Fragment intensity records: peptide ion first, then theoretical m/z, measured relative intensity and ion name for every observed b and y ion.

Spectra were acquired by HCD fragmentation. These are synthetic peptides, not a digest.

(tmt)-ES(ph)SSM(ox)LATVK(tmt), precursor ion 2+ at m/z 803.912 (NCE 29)
359.213 : 47% = b1
376.276 : 100% = y1
475.344 : 37% = y2
526.211 : 29% = b2
576.392 : 44% = y3
613.243 : 5% = b3
647.429 : 41% = y4
700.275 : 5% = b4
760.513 : 24% = y5
847.311 : 5% = b5
907.548 : 6% = y6
960.395 : 6% = b6
994.580 : 9% = y7
1031.432 : 7% = b7
1081.612 : 23% = y8

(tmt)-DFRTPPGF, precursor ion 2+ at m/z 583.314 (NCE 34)
166.086 : 6% = y1
223.108 : 2% = y2
320.160 : 35% = y3
345.197 : 48% = b1
375.211 : 14% = b4++
417.213 : 100% = y4
423.737 : 4% = b5++
472.264 : 9% = b6++
492.266 : 8% = b2
500.774 : 15% = b7++
518.261 : 5% = y5
648.367 : 9% = b3
674.362 : 5% = y6
749.414 : 4% = b4
821.430 : 33% = y7

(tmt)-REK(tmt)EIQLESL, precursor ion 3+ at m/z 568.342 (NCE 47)
132.102 : 100% = y1
193.639 : 7% = b1++
219.134 : 61% = y2
258.161 : 4% = b2++
386.271 : 15% = b1
436.790 : 9% = b3++
501.311 : 79% = b4++
515.314 : 11% = b2
557.853 : 40% = b5++
621.882 : 41% = b6++
678.424 : 4% = b7++
742.945 : 1% = b8++
1001.614 : 4% = b4
1114.698 : 3% = b5
1242.757 : 1% = b6

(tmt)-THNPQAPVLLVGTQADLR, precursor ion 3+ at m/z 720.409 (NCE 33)
175.119 : 12% = y1
234.642 : 2% = b2++
288.203 : 48% = y2
291.664 : 34% = b3++
331.218 : 3% = b1
340.190 : 12% = b4++
403.230 : 3% = y3
404.219 : 78% = b5++
439.738 : 100% = b6++
468.277 : 17% = b2
474.267 : 5% = y4
488.264 : 18% = b7++
537.798 : 64% = b8++
582.320 : 52% = b3
594.340 : 36% = b9++
602.326 : 5% = y5
641.380 : 3% = y12++
650.882 : 8% = b10++
679.372 : 2% = b4
700.417 : 1% = b11++
703.373 : 12% = y6
760.395 : 67% = y7
779.451 : 2% = b13++
789.454 : 2% = y15++
807.431 : 20% = b5
859.463 : 40% = y8
878.468 : 37% = b6
972.547 : 26% = y9
1074.589 : 3% = b8
1085.631 : 17% = y10
1184.700 : 3% = y11
1187.673 : 2% = b9
1281.753 : 25% = y12
1352.790 : 5% = y13

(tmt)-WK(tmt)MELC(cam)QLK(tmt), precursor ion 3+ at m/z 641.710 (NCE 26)
376.276 : 50% = y1
387.257 : 19% = b2++
389.228 : 17% = y4++
416.250 : 12% = b1
452.778 : 18% = b3++
489.360 : 44% = y2
517.299 : 100% = b4++
573.841 : 55% = b5++
617.418 : 29% = y3
653.856 : 53% = b6++
717.886 : 65% = b7++
754.441 : 27% = y8++
774.428 : 55% = b8++
777.449 : 41% = y4
890.533 : 41% = y5
1019.576 : 12% = y6
1146.675 : 8% = b5
1150.616 : 13% = y7

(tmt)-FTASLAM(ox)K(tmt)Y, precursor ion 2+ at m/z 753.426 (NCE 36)
377.239 : 78% = b1
478.286 : 52% = b2
539.339 : 47% = y2
549.323 : 55% = b3
636.355 : 97% = b4
662.889 : 9% = b8++
686.374 : 28% = y3
749.440 : 70% = b5
757.412 : 12% = y4
820.477 : 100% = b6
870.496 : 5% = y5
957.528 : 11% = y6
967.512 : 7% = b7
1028.565 : 10% = y7
1129.612 : 16% = y8

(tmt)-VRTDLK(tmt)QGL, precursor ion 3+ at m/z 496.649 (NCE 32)
132.102 : 8% = y1
189.123 : 11% = y2
243.174 : 5% = b2++
293.697 : 2% = b3++
317.182 : 4% = y3
329.239 : 1% = b1
351.211 : 100% = b4++
407.753 : 4% = b5++
580.353 : 2% = y8++
586.387 : 4% = b3
674.440 : 7% = y4
678.922 : 1% = b8++
701.414 : 2% = b4
787.524 : 16% = y5
1003.599 : 1% = y7

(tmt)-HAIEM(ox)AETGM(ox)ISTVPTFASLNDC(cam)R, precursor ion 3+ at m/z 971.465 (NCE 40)
175.119 : 21% = y1
276.179 : 4% = b3++
335.150 : 100% = y2
340.700 : 30% = b4++
367.229 : 35% = b1
414.218 : 89% = b5++
438.266 : 53% = b2
449.736 : 35% = b6++
450.177 : 4% = y3
514.258 : 24% = b7++
551.350 : 55% = b3
564.219 : 6% = y4
564.781 : 7% = b8++
593.292 : 15% = b9++
680.393 : 54% = b4
827.428 : 21% = b5
835.373 : 11% = y7
898.465 : 18% = b6
982.441 : 12% = y8
1027.508 : 14% = b7
1083.489 : 7% = y9
1128.556 : 7% = b8
1180.542 : 67% = y10
1181.522 : 38% = y21++
1185.577 : 7% = b9
1279.610 : 6% = y11
1380.658 : 4% = y12
1467.690 : 7% = y13

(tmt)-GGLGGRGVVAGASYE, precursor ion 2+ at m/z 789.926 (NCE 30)
148.060 : 8% = y1
287.192 : 8% = b1
311.124 : 36% = y2
344.213 : 5% = b2
392.735 : 2% = b7++
398.156 : 11% = y3
442.269 : 12% = b8++
457.297 : 14% = b3
469.193 : 2% = y4
491.803 : 24% = b9++
514.319 : 5% = b4
526.214 : 5% = y5
527.322 : 25% = b10++
555.833 : 19% = b11++
571.340 : 3% = b5
591.351 : 51% = b12++
597.251 : 13% = y6
634.867 : 100% = b13++
696.320 : 3% = y7
716.399 : 92% = b14++
727.441 : 9% = b6
883.531 : 3% = b8
982.600 : 7% = b9
1053.637 : 8% = b10
1110.658 : 5% = b11
1122.554 : 8% = y12
1181.695 : 10% = b12
1268.727 : 7% = b13
1292.659 : 5% = y14

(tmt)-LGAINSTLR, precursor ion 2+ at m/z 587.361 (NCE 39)
175.119 : 100% = y1
288.203 : 8% = y2
343.254 : 18% = b1
400.276 : 12% = b2
471.313 : 37% = b3
476.283 : 4% = y4
584.397 : 29% = b4
590.326 : 6% = y5
698.440 : 15% = b5
703.410 : 5% = y6
774.447 : 7% = y7
785.472 : 13% = b6
831.468 : 25% = y8
886.520 : 13% = b7

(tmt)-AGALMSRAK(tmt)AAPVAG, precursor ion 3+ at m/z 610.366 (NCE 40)
147.076 : 27% = y2
246.145 : 8% = y3
301.207 : 38% = b1
343.198 : 43% = y4
358.229 : 21% = b2
414.235 : 15% = y5
457.287 : 10% = y8++
458.765 : 23% = b7++
542.350 : 100% = b4
578.854 : 41% = y10++
673.390 : 33% = b5
700.916 : 24% = y12++
708.432 : 28% = b10++
736.434 : 16% = y13++
743.950 : 53% = b11++
760.422 : 13% = b6
764.945 : 38% = y14++
792.476 : 24% = b12++
842.530 : 12% = y7

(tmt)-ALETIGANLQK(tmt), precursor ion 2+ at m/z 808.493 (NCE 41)
301.207 : 100% = b1
376.276 : 46% = y1
414.291 : 50% = b2
504.334 : 27% = y2
543.334 : 84% = b3
617.418 : 17% = y3
644.382 : 65% = b4
731.461 : 13% = y4
757.466 : 19% = b5
802.498 : 7% = y5
814.487 : 31% = b6
859.520 : 22% = y6
885.524 : 15% = b7
972.604 : 8% = y7
999.567 : 17% = b8
1073.652 : 5% = y8
1112.651 : 4% = b9
1202.694 : 3% = y9
1240.710 : 1% = b10
1315.778 : 2% = y10

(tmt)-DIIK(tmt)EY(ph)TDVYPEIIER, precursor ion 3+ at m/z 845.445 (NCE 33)
175.119 : 38% = y1
304.162 : 6% = y2
345.197 : 25% = b1
378.716 : 3% = y6++
417.246 : 4% = y3
458.281 : 14% = b2
464.815 : 19% = b4++
529.337 : 23% = b5++
530.330 : 18% = y4
571.365 : 13% = b3
650.851 : 15% = b6++
701.375 : 5% = b7++
756.425 : 38% = y6
758.889 : 100% = b8++
808.423 : 32% = b9++
889.955 : 47% = b10++
919.488 : 20% = y7
982.484 : 12% = y13++
1003.002 : 22% = b12++
1018.557 : 33% = y8
1039.026 : 10% = y14++
1059.544 : 11% = b13++
1095.568 : 13% = y15++
1133.584 : 6% = y9
1180.608 : 16% = b15++
1234.631 : 5% = y10
1477.661 : 4% = y11
1606.704 : 4% = y12

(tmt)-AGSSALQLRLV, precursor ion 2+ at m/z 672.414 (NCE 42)
118.086 : 1% = y1
231.170 : 17% = y2
301.207 : 28% = b1
358.229 : 13% = b2
371.253 : 2% = y6++
387.271 : 11% = y3
445.261 : 12% = b3
500.355 : 8% = y4
532.293 : 28% = b4
557.333 : 32% = b9++
603.330 : 100% = b5
613.875 : 3% = b10++
628.414 : 5% = y5
716.414 : 52% = b6
741.498 : 5% = y6
812.535 : 5% = y7
844.473 : 33% = b7
899.567 : 6% = y8
957.557 : 8% = b8
986.599 : 4% = y9
1043.621 : 17% = y10